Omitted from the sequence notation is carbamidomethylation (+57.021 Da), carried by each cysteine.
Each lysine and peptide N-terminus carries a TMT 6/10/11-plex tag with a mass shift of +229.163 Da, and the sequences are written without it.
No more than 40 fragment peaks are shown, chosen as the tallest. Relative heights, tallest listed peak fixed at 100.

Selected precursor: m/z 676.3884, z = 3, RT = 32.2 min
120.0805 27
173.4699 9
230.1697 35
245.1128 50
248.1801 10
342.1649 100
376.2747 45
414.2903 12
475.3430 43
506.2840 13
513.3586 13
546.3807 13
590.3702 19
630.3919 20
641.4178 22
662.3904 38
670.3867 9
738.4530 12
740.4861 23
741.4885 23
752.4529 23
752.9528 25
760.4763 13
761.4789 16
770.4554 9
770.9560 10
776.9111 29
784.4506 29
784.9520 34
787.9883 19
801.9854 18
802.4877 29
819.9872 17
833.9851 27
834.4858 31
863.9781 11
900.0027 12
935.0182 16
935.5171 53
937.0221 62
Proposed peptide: AIVQVFEGTAGIDVK with a sodium ion in place of a proton (+21.982 Da) (unlocalised) (highly likely)
Taxon: Chaetomium thermophilum; Observed mass: 2026.143 Da
Peak assignments: 120.0805 imm. F, 230.1697 tag ion, 376.2747 y1, 414.2903 b2, 475.3430 y2, 513.3586 b3, 590.3702 y3, 641.4178 b4, 670.3867 prec-H2O(3+), 740.4861 b5, 760.4763 y5, 863.9781 y14(2+)

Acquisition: Sample organism: Thermochaetoides thermophila. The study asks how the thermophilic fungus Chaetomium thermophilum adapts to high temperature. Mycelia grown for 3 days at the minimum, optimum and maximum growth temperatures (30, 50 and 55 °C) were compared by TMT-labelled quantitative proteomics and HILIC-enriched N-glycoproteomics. Conditions of this sample: strain: CGMCC 3.17990; material: mycelium; medium: CCM medium; time: 3 days growth; temperature: 30, 50 and 55 °C mixed in one TMT set; fraction: 10. Digestion protease: trypsin. Spectra from Q Exactive Plus, fragmentation method HCD.